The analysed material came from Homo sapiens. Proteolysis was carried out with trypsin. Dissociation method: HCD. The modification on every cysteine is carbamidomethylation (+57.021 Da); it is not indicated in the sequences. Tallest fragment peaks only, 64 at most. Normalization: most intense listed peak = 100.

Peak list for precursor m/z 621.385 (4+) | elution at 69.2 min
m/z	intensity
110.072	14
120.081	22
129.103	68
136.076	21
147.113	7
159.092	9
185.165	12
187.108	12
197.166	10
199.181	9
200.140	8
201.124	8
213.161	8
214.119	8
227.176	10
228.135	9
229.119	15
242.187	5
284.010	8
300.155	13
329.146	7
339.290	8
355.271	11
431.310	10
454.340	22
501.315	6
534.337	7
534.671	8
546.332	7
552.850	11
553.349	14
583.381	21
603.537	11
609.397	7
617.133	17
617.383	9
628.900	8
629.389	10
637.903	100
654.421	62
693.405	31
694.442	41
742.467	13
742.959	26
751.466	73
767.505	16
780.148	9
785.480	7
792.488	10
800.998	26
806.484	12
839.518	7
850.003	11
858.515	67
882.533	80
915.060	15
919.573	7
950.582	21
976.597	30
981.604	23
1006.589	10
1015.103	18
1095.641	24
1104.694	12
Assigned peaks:
147.113: y1
431.310: y3
693.405: y5
806.484: y6
919.573: y7
976.597: y8
1104.694: y9
552.850: y9^2+
609.397: y10^2+
637.903: y11^2+
694.442: y12^2+
751.466: y13^2+
501.315: y13^3+
800.998: y14^2+
534.337: y14^3+
858.515: y15^2+
915.060: y16^2+
950.582: y17^2+
1015.103: y18^2+
785.480: y21^3+
242.187: b2
355.271: b3
454.340: b4
583.381: b5
654.421: b6
767.505: b7
882.533: b8
981.604: b9
1095.641: b10
129.103: y1-H2O
628.900: y11-H2O^2+
629.389: y11-NH3^2+
742.467: y13-H2O^2+
742.959: y13-NH3^2+
792.488: y14-NH3^2+
850.003: y15-NH3^2+
1006.589: y18-NH3^2+
617.133: prec-NH3^4+
185.165: LV-CO internal
199.181: LL-CO internal
200.140: NI-CO internal
201.124: VE-CO internal
213.161: LV internal
214.119: VN internal
227.176: LL internal
228.135: NI internal
229.119: VE internal
300.155: VEA internal
329.146: DVN internal
120.081: Imm-F
534.671: y14^3+ M+1
553.349: y9^2+ M+1
617.383: prec-NH3^4+ M+1
First choice: KLLVEALDVNIGIKGLIFDRKK (confidence 0.99)
Modifications: none; Monoisotopic mass: 2481.5047 Da; Matched intensity: 91%; Backbone bonds with an ion: 19 of 21; Source protein: Gamma-butyrobetaine dioxygenase (BBOX1, O75936); Taxon: Homo sapiens; Observed mass: 2481.511 Da; Order not shown by the fragments: F18-D19, R20-K21